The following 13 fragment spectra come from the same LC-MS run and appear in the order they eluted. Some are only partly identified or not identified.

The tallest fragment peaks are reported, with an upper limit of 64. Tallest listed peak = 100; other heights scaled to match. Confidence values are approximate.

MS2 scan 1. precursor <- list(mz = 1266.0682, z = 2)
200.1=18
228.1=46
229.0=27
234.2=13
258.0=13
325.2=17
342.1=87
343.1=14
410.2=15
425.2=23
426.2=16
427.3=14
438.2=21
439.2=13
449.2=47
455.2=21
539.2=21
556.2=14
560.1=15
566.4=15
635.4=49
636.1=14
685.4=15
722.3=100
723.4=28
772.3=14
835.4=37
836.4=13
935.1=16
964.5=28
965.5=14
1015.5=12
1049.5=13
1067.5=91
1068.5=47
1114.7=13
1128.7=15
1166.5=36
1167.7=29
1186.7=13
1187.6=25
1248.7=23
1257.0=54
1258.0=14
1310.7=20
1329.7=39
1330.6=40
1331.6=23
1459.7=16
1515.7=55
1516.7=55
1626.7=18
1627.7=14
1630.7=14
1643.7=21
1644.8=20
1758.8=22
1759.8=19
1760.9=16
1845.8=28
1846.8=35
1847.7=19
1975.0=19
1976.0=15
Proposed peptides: {"INNLTESDQGEYVCEISGEGGTSK with an M+1 precursor": "fairly high"}
Source protein: Titin (TTN, Q8WZ42) | Protein's organism: Homo sapiens
Fragment matches: 200.1 [a2], 228.1 [b2], 234.2 [y2], 325.2 [b3-17], 342.1 [b3], 438.2 [b4-17], 449.2 [y5], 455.2 [b4], 539.2 [b5-17], 556.2 [b5], 635.4 [y7], 685.4 [b6], 722.3 [y8], 723.4 [y8 isotope], 772.3 [b7], 835.4 [y9], 836.4 [y9 isotope], 964.5 [y10], 965.5 [y10 isotope], 1015.5 [b9], 1049.5 [y11-18], 1067.5 [y11], 1068.5 [y11 isotope], 1166.5 [y12], 1167.7 [y12 isotope], 1257.0 [precursor-18(2+)], 1329.7 [y13], 1330.6 [y13 isotope], 1515.7 [y15], 1516.7 [y15 isotope], 1626.7 [y16-17], 1627.7 [y16-17 isotope], 1643.7 [y16], 1644.8 [y16 isotope], 1758.8 [y17], 1759.8 [y17 isotope], 1845.8 [y18], 1846.8 [y18 isotope], 1975.0 [y19], 1976.0 [y19 isotope]

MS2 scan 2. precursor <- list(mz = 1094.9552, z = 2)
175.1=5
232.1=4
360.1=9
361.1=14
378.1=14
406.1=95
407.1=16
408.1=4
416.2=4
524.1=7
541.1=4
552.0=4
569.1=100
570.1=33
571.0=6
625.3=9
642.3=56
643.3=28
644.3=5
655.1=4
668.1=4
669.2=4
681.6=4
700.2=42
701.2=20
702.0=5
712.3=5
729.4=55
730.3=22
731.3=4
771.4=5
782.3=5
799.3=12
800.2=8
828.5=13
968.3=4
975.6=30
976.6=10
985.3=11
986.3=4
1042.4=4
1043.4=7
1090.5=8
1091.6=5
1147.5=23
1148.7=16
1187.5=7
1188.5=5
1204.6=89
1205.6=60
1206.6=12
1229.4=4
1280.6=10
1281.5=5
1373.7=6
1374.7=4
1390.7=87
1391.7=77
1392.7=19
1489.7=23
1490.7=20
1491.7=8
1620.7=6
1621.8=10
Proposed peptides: {"CS[-18.0106]NCYM[+15.9949]VWGGDFVSPGQQGR": "very low"}
Fragment matches: 175.1 [y1], 232.1 [y2], 360.1 [y3], 625.3 [y6-17], 642.3 [y6], 643.3 [y6 isotope], 700.2 [b6], 701.2 [b6 isotope], 712.3 [y7-17], 729.4 [y7], 730.3 [y7 isotope], 771.4 [a7], 782.3 [b7-17], 799.3 [b7], 800.2 [b7 isotope], 828.5 [y8], 968.3 [b8-17], 975.6 [y9], 976.6 [y9 isotope], 985.3 [b8], 986.3 [b8 isotope], 1042.4 [b9], 1043.4 [y19(2+)], 1090.5 [y10], 1091.6 [y10 isotope], 1147.5 [y11], 1148.7 [y11 isotope], 1187.5 [y12-17], 1188.5 [y12-17 isotope], 1204.6 [y12], 1205.6 [y12 isotope], 1373.7 [y13-17], 1374.7 [y13-17 isotope], 1390.7 [y13], 1391.7 [y13 isotope], 1489.7 [y14], 1490.7 [y14 isotope]

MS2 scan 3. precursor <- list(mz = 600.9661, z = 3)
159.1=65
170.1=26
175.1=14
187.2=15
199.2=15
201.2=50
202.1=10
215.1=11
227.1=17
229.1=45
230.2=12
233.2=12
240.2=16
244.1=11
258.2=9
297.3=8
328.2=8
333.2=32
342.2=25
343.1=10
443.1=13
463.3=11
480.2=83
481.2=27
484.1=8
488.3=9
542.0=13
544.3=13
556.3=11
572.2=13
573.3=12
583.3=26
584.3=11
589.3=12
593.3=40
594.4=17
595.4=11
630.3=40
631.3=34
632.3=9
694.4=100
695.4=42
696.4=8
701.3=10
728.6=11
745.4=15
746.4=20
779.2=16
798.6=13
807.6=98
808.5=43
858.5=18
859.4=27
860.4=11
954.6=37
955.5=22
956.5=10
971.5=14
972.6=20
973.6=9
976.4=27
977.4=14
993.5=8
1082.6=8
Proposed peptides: {"WGTDEEKFITIFGTR with an M+1 precursor": "medium"}
Fragment matches: 159.1 [Imm-W], 175.1 [y1], 244.1 [b2], 258.2 [y2-18], 297.3 [y5(2+)], 333.2 [y3], 480.2 [y4], 481.2 [y4 isotope], 488.3 [b8-18(2+)], 542.0 [y9(2+)], 589.3 [b5], 593.3 [y5], 594.4 [y5 isotope], 694.4 [y6], 695.4 [y6 isotope], 728.6 [y12(2+)], 779.2 [y13(2+)], 807.6 [y14(2+)], 954.6 [y8], 955.5 [y8 isotope], 993.5 [b8], 1082.6 [y9]

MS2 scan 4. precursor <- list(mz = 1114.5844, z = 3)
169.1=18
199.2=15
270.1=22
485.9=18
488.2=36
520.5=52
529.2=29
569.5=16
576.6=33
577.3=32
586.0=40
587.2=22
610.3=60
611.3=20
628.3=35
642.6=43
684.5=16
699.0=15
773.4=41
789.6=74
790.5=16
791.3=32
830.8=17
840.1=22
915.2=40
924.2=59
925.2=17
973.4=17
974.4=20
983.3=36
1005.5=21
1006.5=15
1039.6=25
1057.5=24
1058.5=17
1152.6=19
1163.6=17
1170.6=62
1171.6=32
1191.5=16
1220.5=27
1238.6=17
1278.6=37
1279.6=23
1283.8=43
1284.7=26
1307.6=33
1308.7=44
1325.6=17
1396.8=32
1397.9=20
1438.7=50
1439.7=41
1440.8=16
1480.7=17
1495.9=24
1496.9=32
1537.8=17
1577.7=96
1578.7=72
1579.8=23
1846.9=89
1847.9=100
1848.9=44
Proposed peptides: {"VVIKEDGTQSLIIVPATPSDSGEW(+31.99)TVVAQNR": "fairly high"}
PTMs: dioxidation on W24 | Formula: C145H237N39O51 | Mass error: +4.9 ppm | Matched intensity: 58% | Source protein: Titin (TTN, Q8WZ42) | Protein's organism: Homo sapiens | Residues whose order the peaks leave open: I3-D6, G7-Q9, P15-A16, S19-D20, G22-E23, W24-V27, A28-R31
Fragment matches: 199.2 [b2], 485.9 [b9(2+)], 488.2 [y4], 529.2 [b10(2+)], 586.0 [b11(2+)], 642.6 [b12(2+)], 684.5 [b6], 699.0 [b13(2+)], 789.6 [y14(2+)], 830.8 [y15-18(2+)], 840.1 [y15(2+)], 924.2 [y17(2+)], 973.4 [y18(2+)], 1005.5 [y8], 1006.5 [y8 isotope], 1039.6 [b10-18], 1057.5 [b10], 1058.5 [b10 isotope], 1152.6 [b11-18], 1170.6 [b11], 1171.6 [b11 isotope], 1191.5 [y10], 1278.6 [y11], 1279.6 [y11 isotope], 1283.8 [b12], 1284.7 [b12 isotope], 1396.8 [b13], 1397.9 [b13 isotope], 1480.7 [y13], 1495.9 [b14], 1577.7 [y14], 1578.7 [y14 isotope], 1846.9 [y17], 1847.9 [y17 isotope]

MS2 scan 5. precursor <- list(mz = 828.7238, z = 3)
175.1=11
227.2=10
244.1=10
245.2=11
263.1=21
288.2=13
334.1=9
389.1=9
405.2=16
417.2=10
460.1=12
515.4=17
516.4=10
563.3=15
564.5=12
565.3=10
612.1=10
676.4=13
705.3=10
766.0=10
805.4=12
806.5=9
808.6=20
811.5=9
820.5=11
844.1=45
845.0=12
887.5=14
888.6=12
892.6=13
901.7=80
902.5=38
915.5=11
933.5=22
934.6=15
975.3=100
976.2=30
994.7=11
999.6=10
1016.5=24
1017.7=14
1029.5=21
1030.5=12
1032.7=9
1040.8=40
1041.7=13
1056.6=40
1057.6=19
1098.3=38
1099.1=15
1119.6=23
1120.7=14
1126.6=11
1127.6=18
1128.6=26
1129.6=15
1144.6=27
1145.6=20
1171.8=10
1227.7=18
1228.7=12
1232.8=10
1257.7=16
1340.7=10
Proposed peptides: {"AAFDMFDAD(-18.01)GGGDISVKELGTVMR": "low", "AAFDMFDADGGGD(-18.01)ISVKELGTVMR": "very low"}
The site of the modification is ambiguous.
Source protein: Troponin C, skeletal muscle (TNNC2, P02585) | Protein's organism: Homo sapiens
Fragment matches (top candidate): 175.1 [y1], 288.2 [y2-18], 405.2 [y3 or b4], 563.3 [y5], 676.4 [y6], 805.4 [y7], 808.6 [y16(2+)], 844.1 [y17(2+)], 901.7 [y18(2+)], 915.5 [y8-18], 933.5 [y8], 934.6 [y8 isotope], 975.3 [y19(2+)], 1032.7 [y9], 1040.8 [y20(2+) or b21(2+)], 1098.3 [y21(2+)], 1119.6 [y10], 1120.7 [y10 isotope], 1171.8 [y22(2+)], 1232.8 [y11]

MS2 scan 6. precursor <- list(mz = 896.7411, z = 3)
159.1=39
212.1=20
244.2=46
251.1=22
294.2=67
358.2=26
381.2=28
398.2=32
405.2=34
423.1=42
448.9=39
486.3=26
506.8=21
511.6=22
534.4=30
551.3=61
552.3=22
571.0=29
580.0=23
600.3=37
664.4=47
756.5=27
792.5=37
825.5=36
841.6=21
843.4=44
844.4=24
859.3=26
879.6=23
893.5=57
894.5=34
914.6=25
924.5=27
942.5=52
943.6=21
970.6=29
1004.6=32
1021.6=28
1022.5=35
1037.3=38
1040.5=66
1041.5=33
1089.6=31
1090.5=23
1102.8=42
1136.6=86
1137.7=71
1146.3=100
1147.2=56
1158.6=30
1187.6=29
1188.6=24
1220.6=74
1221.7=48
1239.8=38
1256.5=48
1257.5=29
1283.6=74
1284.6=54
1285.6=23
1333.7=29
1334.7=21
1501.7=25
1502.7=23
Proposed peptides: {"RTVEGGS(+79.97)SSVFSMFDQTQIQEFK": "low", "RTVEGGSS(+79.97)SVFSMFDQTQIQEFK": "low", "RTVEGGSSS(+79.97)VFSMFDQTQIQEFK": "very low"}
The site of the modification is ambiguous.
Source protein: Myosin regulatory light chain 11 (MYL11, Q96A32) | Protein's organism: Homo sapiens
Fragment matches (top candidate): 212.1 [y3(2+)], 294.2 [y2], 486.3 [b4], 534.4 [y4-17], 551.3 [y4], 552.3 [y4 isotope], 600.3 [b6], 664.4 [y5], 756.5 [b8-98], 792.5 [y6], 843.4 [b9-98], 844.4 [b9-98 isotope], 893.5 [y7], 894.5 [y7 isotope], 942.5 [b10-98], 943.6 [b10-98 isotope], 1021.6 [y8], 1040.5 [b10], 1041.5 [b10 isotope], 1089.6 [b11-98], 1090.5 [b11-98 isotope], 1136.6 [y9], 1137.7 [y9 isotope], 1187.6 [b11], 1188.6 [b11 isotope], 1283.6 [y10], 1284.6 [y10 isotope], 1501.7 [y12], 1502.7 [y12 isotope]

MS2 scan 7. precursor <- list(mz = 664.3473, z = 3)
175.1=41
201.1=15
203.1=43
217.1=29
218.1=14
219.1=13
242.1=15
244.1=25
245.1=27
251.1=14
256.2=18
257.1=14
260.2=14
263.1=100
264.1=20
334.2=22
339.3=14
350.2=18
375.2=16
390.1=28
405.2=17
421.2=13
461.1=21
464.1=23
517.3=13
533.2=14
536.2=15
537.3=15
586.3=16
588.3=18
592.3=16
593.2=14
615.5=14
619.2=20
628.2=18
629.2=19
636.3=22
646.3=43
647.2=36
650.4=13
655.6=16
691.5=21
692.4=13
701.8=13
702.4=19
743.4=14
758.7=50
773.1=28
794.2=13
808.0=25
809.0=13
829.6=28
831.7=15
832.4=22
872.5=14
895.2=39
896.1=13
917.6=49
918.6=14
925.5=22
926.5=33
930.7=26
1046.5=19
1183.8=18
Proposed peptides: {"MAMLTFLHEPAVLYNLK": "fairly high"}
PTMs: none | Formula: C93H147N21O23S2 | Mass error: -11.0 ppm | Matched intensity: 27% | Source protein: Myosin-7 (MYH7, P12883) | Protein's organism: Homo sapiens | Specificity: one end was not made by the enzyme | Residues whose order the peaks leave open: T5-L7, A11-V12, L13-N15, L16-K17
Fragment matches: 175.1 [a2], 203.1 [b2], 260.2 [y2], 334.2 [b3], 586.3 [b10(2+)], 592.3 [y10(2+)], 650.4 [y5], 773.1 [y13(2+)], 829.6 [y14(2+)], 895.2 [y15(2+)], 917.6 [y8], 918.6 [y8 isotope], 930.7 [y16(2+)], 1046.5 [y9], 1183.8 [y10]

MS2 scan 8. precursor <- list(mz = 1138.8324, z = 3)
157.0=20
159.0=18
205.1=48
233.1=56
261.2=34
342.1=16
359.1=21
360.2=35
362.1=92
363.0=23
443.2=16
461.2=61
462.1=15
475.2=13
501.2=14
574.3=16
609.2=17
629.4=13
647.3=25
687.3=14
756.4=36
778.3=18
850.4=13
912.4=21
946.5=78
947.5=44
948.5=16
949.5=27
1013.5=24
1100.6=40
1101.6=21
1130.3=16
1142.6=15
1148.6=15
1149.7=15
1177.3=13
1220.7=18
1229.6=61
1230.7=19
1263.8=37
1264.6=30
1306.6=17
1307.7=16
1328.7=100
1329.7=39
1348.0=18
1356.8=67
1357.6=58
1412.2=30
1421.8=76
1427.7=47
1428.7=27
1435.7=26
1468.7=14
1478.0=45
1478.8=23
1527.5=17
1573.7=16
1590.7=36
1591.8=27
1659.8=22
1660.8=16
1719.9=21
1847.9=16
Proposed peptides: {"T[-18.0106]M[+15.9949]EVLEGESCSFECVLSHESASDPAMWTVGGK": "very low", "TM[+15.9949]E[-18.0106]VLEGESCSFECVLSHESASDPAMWTVGGK": "very low"}
The site of the modification is ambiguous.
Fragment matches (top candidate): 159.0 [Imm-W], 261.2 [y3], 342.1 [b3-18], 360.2 [b3 or y4], 443.2 [y5-18], 461.2 [y5], 462.1 [y5 isotope], 629.4 [y6-18], 647.3 [y6], 778.3 [y7], 946.5 [y9], 947.5 [y9 isotope], 1148.6 [y11], 1177.3 [b22(2+)], 1306.6 [y13], 1307.7 [y13 isotope], 1435.7 [y14], 1468.7 [b27-18(2+)], 1478.0 [b27(2+)], 1659.8 [y16], 1660.8 [y16 isotope]

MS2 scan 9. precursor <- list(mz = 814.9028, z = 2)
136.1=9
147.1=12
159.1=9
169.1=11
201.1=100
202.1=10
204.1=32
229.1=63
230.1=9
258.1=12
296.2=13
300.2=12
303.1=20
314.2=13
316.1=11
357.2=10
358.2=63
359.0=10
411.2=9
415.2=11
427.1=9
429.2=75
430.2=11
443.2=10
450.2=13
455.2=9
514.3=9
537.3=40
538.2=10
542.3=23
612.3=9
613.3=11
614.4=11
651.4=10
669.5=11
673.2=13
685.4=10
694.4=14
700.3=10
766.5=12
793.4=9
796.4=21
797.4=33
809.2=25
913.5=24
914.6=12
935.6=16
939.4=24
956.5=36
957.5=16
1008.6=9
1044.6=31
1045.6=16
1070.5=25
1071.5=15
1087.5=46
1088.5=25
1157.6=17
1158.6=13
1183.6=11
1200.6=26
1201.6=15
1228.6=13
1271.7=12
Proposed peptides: {"DLEALMFDR(+0.98)SFVGK": "fairly high"}
PTMs: citrullination on R9 | Formula: C73H113N17O23S | Mass error: -0.3 ppm | Matched intensity: 62% | Source protein: Phosphoglucomutase-1 (PGM1, P36871) | Protein's organism: Homo sapiens | Residues whose order the peaks leave open: D1-L2, F7-D8
Fragment matches: 147.1 [y1], 201.1 [a2], 204.1 [y2], 229.1 [b2], 303.1 [y3], 358.2 [b3], 359.0 [b3 isotope], 411.2 [b4-18], 429.2 [b4], 430.2 [b4 isotope], 450.2 [y4], 514.3 [a5], 537.3 [y5], 538.2 [y5 isotope], 542.3 [b5], 673.2 [b6], 694.4 [y6], 939.4 [y8-17], 956.5 [y8], 957.5 [y8 isotope], 1070.5 [y9-17], 1071.5 [y9-17 isotope], 1087.5 [y9], 1088.5 [y9 isotope], 1183.6 [y10-17], 1200.6 [y10], 1201.6 [y10 isotope], 1271.7 [y11]

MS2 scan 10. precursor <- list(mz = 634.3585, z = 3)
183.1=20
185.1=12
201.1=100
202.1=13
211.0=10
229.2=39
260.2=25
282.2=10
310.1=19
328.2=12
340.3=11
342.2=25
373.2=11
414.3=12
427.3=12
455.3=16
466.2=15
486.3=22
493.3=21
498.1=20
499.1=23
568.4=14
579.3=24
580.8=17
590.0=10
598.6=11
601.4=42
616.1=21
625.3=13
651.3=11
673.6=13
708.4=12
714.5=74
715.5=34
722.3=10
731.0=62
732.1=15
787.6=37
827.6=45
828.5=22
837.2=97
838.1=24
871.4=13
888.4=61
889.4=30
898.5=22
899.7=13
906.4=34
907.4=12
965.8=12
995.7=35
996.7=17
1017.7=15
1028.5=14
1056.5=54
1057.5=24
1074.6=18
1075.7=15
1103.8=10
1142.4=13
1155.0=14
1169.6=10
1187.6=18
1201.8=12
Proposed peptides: {"EVVLDNVDPAILDLIIK and a sodium ion in place of a proton (+21.982 Da), position not fixed by the fragments": "fairly high"}
Source protein: Kelch-like protein 41 (KLHL41, O60662) | Protein's organism: Homo sapiens
Fragment matches: 201.1 [a2], 229.2 [b2], 260.2 [y2], 328.2 [b3], 373.2 [y3], 414.3 [y7(2+)], 486.3 [y4], 493.3 [b9-18(2+)], 601.4 [y5], 673.6 [y12(2+)], 708.4 [b13(2+)], 714.5 [y6], 715.5 [y6 isotope], 731.0 [y13(2+)], 787.6 [y14(2+)], 827.6 [y7], 828.5 [y7 isotope], 837.2 [y15(2+)], 898.5 [y8], 906.4 [b8], 907.4 [b8 isotope], 995.7 [y9], 996.7 [y9 isotope], 1074.6 [b10], 1075.7 [b10 isotope], 1169.6 [b11-18], 1187.6 [b11]

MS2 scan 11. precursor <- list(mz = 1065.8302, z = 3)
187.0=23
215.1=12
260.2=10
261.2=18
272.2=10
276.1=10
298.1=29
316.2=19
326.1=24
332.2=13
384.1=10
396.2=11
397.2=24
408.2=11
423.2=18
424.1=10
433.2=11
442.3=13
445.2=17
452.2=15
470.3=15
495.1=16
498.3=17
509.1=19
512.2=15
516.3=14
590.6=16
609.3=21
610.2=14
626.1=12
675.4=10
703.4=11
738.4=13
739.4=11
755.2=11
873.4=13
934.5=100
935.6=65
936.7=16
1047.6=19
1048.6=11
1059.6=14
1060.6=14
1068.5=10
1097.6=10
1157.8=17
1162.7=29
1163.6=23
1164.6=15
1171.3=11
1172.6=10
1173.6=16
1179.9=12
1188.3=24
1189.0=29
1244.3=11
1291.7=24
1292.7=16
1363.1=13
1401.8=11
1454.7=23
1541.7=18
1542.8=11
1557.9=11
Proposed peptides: {"DVTVTAGETATFDCELSYEDIPVEWYLK with an M+1 precursor": "fairly high"}
Source protein: Titin (TTN, Q8WZ42) | Protein's organism: Homo sapiens
Fragment matches: 187.0 [a2], 215.1 [b2], 260.2 [y2], 298.1 [b3-18], 316.2 [b3], 397.2 [b4-18], 423.2 [y3], 498.3 [b5-18], 516.3 [b5], 609.3 [y4], 738.4 [y5], 934.5 [y7], 935.6 [y7 isotope], 1047.6 [y8], 1048.6 [y8 isotope], 1059.6 [precursor-18(3+)], 1162.7 [y9], 1163.6 [y9 isotope], 1291.7 [y10], 1292.7 [y10 isotope], 1454.7 [y11], 1541.7 [y12], 1542.8 [y12 isotope]

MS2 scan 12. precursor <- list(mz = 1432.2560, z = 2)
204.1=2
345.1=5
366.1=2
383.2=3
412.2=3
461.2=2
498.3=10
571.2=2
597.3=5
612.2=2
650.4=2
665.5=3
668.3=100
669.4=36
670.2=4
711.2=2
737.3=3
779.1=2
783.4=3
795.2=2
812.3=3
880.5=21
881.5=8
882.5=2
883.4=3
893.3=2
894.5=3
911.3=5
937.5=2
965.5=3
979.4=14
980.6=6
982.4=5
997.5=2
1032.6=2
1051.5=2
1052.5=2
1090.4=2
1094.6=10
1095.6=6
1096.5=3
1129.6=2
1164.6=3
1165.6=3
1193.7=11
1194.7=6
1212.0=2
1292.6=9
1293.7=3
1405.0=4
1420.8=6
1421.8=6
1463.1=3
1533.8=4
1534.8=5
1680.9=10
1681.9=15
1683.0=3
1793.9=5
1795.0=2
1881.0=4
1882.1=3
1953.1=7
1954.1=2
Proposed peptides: {"VTNPVGEDVASIFLQVVDVPDPPEAVR with an M+1 precursor": "fairly high", "VTNPVGEDVASIFLQ(+0.98)VVDVPDPPEAVR": "very low"}
The extra dalton could be deamidation or an isotope peak.
PTMs: none | Formula: C128H204N32O42 | Matched intensity: 77% | Source protein: Myosin-binding protein C, fast-type (MYBPC2, Q14324) | Protein's organism: Homo sapiens | Residues whose order the peaks leave open: V1-P4, V5-D8, P23-E24, A25-R27
Fragment matches (top candidate): 345.1 [y3], 412.2 [b4], 571.2 [y5], 650.4 [y6-18], 668.3 [y6], 669.4 [y6 isotope], 783.4 [y7], 795.2 [b8-17], 812.3 [b8], 880.5 [y8], 881.5 [y8 isotope], 883.4 [a9], 893.3 [b9-18], 894.5 [b9-17], 911.3 [b9], 965.5 [b10-17], 979.4 [y9], 980.6 [y9 isotope], 982.4 [b10], 1051.5 [b11-18], 1052.5 [b11-17], 1094.6 [y10], 1095.6 [y10 isotope], 1164.6 [b12-18], 1165.6 [b12-17], 1193.7 [y11], 1194.7 [y11 isotope], 1292.6 [y12], 1293.7 [y12 isotope], 1420.8 [y13], 1421.8 [y13 isotope], 1533.8 [y14], 1680.9 [y15], 1793.9 [y16], 1795.0 [y16 isotope], 1881.0 [y17], 1882.1 [y17 isotope]

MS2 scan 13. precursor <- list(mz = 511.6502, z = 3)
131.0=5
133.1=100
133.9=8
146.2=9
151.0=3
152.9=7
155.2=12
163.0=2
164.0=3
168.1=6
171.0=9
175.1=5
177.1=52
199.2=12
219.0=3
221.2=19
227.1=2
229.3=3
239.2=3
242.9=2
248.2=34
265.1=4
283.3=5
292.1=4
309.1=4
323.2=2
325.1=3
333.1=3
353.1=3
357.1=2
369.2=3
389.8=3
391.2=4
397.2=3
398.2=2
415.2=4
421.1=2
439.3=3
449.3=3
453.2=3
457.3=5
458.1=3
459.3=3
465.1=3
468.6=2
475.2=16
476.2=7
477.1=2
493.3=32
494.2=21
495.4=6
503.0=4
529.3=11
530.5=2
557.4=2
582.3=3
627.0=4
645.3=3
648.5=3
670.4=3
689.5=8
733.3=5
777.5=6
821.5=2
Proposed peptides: {"AVPEEKVPVPIPKK with an M+2 precursor": "very low"}
Fragment matches: 171.0 [b2], 199.2 [b4(2+)], 397.2 [b4], 475.2 [b9(2+)], 582.3 [y5]

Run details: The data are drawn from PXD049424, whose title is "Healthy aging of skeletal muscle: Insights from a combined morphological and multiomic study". This one is from Homo sapiens. Sample conditions: material: skeletal muscle biopsy; clinical group: healthy (no neuromuscular disorder); extract: whole tissue protein lysate, tryptic digest. Cleaved with trypsin. The peptide ions were fragmented by HCD; the mass spectrometer was Orbitrap Fusion Lumos. MS2 resolution: low (0.5 m/z tolerance).